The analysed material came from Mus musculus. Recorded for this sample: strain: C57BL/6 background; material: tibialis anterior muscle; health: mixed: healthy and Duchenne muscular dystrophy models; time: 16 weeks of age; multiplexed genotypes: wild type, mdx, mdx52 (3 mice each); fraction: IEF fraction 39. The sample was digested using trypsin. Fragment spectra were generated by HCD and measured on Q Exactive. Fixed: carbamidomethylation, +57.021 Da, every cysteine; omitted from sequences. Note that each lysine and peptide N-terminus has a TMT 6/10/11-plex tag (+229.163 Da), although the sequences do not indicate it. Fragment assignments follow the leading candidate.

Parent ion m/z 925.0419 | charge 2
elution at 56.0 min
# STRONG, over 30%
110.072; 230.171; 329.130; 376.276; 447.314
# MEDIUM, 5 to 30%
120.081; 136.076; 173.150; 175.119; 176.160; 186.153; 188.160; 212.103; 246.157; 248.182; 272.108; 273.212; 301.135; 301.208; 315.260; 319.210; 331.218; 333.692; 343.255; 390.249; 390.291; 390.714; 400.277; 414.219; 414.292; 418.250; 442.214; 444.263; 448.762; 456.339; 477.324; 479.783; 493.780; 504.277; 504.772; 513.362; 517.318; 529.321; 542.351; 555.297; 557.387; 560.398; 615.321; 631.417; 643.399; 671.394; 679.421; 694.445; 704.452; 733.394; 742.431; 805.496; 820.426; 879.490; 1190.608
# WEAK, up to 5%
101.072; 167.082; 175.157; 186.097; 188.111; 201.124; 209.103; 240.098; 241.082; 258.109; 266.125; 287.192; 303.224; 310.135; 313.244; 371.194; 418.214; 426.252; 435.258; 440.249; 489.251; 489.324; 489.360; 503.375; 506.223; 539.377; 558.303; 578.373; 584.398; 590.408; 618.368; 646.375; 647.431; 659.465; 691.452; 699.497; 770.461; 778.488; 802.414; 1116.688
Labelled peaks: 376.276 y1 +K; 447.314 y2 +A; 560.398 y3 +L; 659.465 y4 +V; 1116.688 y8; 331.218 b1 +T; 418.250 b2 +S; 517.318 b3 +V; 618.368 b4 +T; 733.394 b5 +D; 820.426 b6 +S; 1190.608 b9 +LEQ; 802.414 b6-H2O; 303.224 a1; 489.324 a3; 371.194 LEQ internal; 101.072 immonium Q; 230.171 whole tag
Ranked matches:
1. TSVTDSLEQVLAK, high, 99%
Modified residues: only the fixed ones
Formula: C75[13C]8H143N17[15N]2O27
Calculated mass: 1848.0610 Da
Explained intensity: 32%
Bonds covered: 10 of 12
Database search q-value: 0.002
Source protein: Nebulin (Neb, A0A571BF58)
Species: Mus musculus
Precursor neutral mass: 1848.069 Da
Order not shown by the fragments: L7-Q9